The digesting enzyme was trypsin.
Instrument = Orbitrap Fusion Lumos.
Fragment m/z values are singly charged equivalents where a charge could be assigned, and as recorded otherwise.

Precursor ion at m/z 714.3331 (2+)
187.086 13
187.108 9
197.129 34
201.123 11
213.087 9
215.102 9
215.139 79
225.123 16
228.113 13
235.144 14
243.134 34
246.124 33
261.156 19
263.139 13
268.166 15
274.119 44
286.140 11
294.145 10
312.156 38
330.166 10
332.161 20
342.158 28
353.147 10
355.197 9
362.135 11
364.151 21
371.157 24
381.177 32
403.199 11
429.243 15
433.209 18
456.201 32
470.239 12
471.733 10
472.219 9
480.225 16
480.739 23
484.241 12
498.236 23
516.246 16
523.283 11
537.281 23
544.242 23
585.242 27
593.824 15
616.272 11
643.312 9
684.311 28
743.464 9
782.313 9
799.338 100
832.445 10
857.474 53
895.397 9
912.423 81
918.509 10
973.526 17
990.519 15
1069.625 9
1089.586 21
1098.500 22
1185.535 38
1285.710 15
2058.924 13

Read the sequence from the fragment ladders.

The neutral mass calculated from the precursor m/z 714.3331 and charge 2+ is 1426.652 Da.

y-ion series, C-terminus onward, starting at 19.018 (water plus a proton):
y2 342.158: +323.140 = perhaps H + W (order unknown)
y3 456.201: +114.043 = N
y4 585.242: +129.041 = E
y5 684.311: +99.069 = V
y6 799.338: +115.027 = D
y7 912.423: +113.085 = L/I
y8 1098.500: +186.077 = W
y9 1185.535: +87.035 = S
Step from the last y ion to MH+: 242.12 = perhaps E + L/I, or K + N (order unknown)

b ions in order from the N-terminus, measured from a proton (1.007):
b2 243.134: +242.127 = perhaps E + L/I, or K + N (order unknown)
b3 330.166: +87.032 = S
b4 516.246: +186.080 = W

Putting the steps together: {242.127}SWLDVEN{323.140}. This is not a full sequence. Any L could be I.

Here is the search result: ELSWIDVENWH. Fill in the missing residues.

- EL: calculated 242.127, observed 242.127
- WH: calculated 323.138, observed 323.140
Peptide mass: 1426.652 Da (calculated).

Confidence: 0.99
Fragment ions: 187.108 = internal DV-CO, 201.123 = internal LS, 215.102 = internal DV, 215.139 = a2, 225.123 = b2-H2O, 243.134 = b2, 246.124 = internal SW-CO, 274.119 = internal SW, 312.156 = b3-H2O, 330.166 = b3, 342.158 = y2, 456.201 = y3, 498.236 = b4-H2O, 516.246 = b4, 585.242 = y4, 684.311 = y5, 782.313 = y6-NH3, 799.338 = y6, 895.397 = y7-NH3, 912.423 = y7, 1098.500 = y8, 1185.535 = y9